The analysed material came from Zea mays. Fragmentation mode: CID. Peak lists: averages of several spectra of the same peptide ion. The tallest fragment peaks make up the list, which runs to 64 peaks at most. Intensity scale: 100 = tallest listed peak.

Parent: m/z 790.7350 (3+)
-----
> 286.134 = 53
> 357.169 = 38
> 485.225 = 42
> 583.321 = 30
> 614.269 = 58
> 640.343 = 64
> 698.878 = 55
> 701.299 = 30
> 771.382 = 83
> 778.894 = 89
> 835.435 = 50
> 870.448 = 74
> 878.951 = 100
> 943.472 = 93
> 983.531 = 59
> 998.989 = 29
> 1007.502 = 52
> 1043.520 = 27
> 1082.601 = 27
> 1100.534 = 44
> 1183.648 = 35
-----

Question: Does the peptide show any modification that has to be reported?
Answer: Modified: yes (carbamidomethylation on C9).

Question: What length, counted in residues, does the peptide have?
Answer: The peptide is 23 residues long.

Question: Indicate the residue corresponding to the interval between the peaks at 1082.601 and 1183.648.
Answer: The spacing comes out at 101.047. That corresponds to threonine (T), residue mass 101.048.

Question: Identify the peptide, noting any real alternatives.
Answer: AVDAQESLC(+57.02)GGVTVLVMGHLTGR
Certainty: 99%

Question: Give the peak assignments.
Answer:
  583.32 y5
  640.34 y6
  771.38 y7
  870.45 y8
  983.53 y9
  1082.60 y10
  1183.65 y11
  698.88 y14²⁺
  778.89 y15²⁺
  835.44 y16²⁺
  878.95 y17²⁺
  943.47 y18²⁺
  1007.50 y19²⁺
  1100.53 y21²⁺
  286.13 b3
  357.17 b4
  485.23 b5
  614.27 b6
  701.30 b7
  998.99 y19-NH3²⁺